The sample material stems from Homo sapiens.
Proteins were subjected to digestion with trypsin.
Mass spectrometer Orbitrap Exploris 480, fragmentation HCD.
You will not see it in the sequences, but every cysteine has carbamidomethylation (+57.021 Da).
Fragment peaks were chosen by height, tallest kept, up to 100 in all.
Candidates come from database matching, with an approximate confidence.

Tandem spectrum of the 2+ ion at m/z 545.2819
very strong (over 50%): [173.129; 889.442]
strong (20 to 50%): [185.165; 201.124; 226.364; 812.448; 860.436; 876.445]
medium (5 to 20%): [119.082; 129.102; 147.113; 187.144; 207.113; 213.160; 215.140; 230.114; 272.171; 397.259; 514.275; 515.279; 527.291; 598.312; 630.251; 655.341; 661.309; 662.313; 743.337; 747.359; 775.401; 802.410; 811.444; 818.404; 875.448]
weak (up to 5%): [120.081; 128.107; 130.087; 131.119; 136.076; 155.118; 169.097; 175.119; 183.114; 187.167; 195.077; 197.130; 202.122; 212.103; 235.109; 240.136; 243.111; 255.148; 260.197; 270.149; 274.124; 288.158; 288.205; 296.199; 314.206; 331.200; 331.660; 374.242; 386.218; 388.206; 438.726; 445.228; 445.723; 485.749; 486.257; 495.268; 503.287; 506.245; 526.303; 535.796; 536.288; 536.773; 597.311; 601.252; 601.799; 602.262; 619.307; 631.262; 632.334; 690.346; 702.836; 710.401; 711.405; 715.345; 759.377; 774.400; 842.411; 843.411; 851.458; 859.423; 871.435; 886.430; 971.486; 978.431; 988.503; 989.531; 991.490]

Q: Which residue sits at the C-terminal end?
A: It is lysine (K).

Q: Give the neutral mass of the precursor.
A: It comes to 1088.549 Da, via (m/z − 1.00728) × 2.

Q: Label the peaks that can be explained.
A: 147.113 [y_1], 260.197 [y_2], 397.259 [y_3], 526.303 [y_4], 655.341 [y_5], 802.410 [y_6], 889.442 [y_7], 445.228 [y_7++], 988.503 [y_8], 201.124 [b_2], 288.158 [b_3], 129.102 [y_1-H2O], 130.087 [y_1-NH3], 871.435 [y_7-H2O], 971.486 [y_8-NH3], 485.749 [y_8-H2O++], 183.114 [b_2-H2O], 270.149 [b_3-H2O], 173.129 [a_2], 536.773 [parent-NH3++], 120.081 [imm(F)]

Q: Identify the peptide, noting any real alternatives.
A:
1) TVSFEEHIK (secure)
Probably co-isolated: VITIM(ox)QNPR [z=2] - 175.119 [y_1], 213.160 [b_2], 272.171 [y_2], 314.206 [b_3], 386.218 [y_3], 514.275 [y_4], 661.309 [y_5], 875.448 [y_7]